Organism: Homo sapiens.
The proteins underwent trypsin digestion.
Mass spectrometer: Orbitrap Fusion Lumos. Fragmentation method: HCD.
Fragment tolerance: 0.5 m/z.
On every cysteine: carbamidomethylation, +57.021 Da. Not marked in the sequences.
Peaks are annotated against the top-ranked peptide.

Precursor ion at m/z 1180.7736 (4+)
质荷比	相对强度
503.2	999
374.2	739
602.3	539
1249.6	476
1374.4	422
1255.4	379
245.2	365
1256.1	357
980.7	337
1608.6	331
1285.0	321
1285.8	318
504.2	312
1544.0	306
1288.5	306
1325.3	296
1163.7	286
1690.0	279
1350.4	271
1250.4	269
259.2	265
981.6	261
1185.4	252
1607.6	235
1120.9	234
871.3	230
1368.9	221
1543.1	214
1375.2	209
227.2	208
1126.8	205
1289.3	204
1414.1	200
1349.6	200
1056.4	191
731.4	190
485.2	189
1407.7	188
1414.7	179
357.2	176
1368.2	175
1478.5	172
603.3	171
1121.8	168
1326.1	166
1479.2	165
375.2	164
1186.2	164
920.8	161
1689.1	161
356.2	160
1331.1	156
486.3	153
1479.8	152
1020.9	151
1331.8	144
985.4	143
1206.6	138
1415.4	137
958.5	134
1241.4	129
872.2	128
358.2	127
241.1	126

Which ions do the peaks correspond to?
{"503.2": "b4", "374.2": "b3", "602.3": "b5", "245.2": "b2", "980.7": "y8", "1285.0": "y22++", "504.2": "b4 isotope", "981.6": "y8 isotope", "1185.4": "y20++", "1607.6": "y27++", "1120.9": "y19++", "871.3": "y14++", "1543.1": "y26++", "227.2": "b2-H2O", "1414.1": "y24++", "1349.6": "y23++", "731.4": "b6", "485.2": "b4-H2O", "1478.5": "y25++", "603.3": "b5 isotope", "375.2": "b3 isotope", "920.8": "y15++", "1689.1": "y28++", "356.2": "b3-H2O", "985.4": "y16++", "958.5": "b8"}

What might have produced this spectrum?
(ac)-SDEEVEQVEEQYEEEEEAQEEAAEVHEEVHEPEEKPRPK, probability 99%